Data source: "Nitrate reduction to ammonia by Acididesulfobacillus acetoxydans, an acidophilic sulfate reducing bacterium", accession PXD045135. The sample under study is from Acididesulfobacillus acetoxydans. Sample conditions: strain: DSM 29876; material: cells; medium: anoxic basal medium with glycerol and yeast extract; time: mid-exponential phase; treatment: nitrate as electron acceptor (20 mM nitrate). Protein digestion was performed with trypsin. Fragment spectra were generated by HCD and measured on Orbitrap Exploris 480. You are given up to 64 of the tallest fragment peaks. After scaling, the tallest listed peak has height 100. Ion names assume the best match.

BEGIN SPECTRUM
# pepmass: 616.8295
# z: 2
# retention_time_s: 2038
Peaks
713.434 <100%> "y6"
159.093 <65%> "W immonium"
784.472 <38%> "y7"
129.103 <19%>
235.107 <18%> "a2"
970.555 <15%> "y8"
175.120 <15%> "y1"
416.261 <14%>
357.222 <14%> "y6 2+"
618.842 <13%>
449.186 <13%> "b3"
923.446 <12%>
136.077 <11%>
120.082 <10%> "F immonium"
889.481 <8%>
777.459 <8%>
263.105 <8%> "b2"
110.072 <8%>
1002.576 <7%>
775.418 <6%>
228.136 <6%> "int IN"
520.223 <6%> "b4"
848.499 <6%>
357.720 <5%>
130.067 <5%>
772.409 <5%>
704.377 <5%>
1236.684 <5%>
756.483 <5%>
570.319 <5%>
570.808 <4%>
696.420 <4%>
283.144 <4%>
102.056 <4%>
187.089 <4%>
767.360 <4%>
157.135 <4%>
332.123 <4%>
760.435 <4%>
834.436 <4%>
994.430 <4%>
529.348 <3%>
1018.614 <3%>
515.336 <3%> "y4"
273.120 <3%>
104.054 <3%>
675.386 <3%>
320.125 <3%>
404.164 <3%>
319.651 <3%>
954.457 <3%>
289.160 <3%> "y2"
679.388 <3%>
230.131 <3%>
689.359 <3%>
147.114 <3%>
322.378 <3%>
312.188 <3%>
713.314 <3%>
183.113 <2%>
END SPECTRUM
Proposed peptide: DFWAPTLINR
Probability correct: 99%
Could also be: none found
Elemental formula: C58H85N15O15; Precursor error: +7.7 ppm; Explained intensity: 57%; Bond coverage: 6 of 9; Protein: Trimethylamine methyltransferase MttB (DEACI_1266, A0A8S0VWA2); Protein positions: 424-433; Organism: Acididesulfobacillus acetoxydans; Precursor neutral mass: 1231.644 Da; Residues whose order the peaks leave open: D1-F2, P5-T6